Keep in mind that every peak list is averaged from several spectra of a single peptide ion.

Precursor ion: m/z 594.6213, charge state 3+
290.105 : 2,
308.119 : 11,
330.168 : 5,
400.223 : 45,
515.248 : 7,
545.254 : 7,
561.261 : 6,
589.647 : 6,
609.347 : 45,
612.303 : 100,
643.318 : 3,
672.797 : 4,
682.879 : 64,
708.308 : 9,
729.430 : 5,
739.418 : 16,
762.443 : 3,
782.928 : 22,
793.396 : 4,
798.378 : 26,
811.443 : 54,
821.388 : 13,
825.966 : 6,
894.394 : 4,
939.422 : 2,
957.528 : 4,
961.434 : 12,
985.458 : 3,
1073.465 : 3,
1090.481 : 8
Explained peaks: 400.223 y_3+, 515.248 y_4+, 561.261 b_6-H2O+, 612.303 y_5+, 793.396 a_8+, 798.378 y_6+, 821.388 b_8+, 961.434 y_7+, 1090.481 y_8+
Call: YISAGSIEYWPDPQR, fairly confident
Monoisotopic mass: 1780.8420 Da; Bonds covered: 6 of 14; Order taken from the database: Y1-I7, P13-R15

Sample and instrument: Sample species: Zea mays. Which fragmentation method? CID.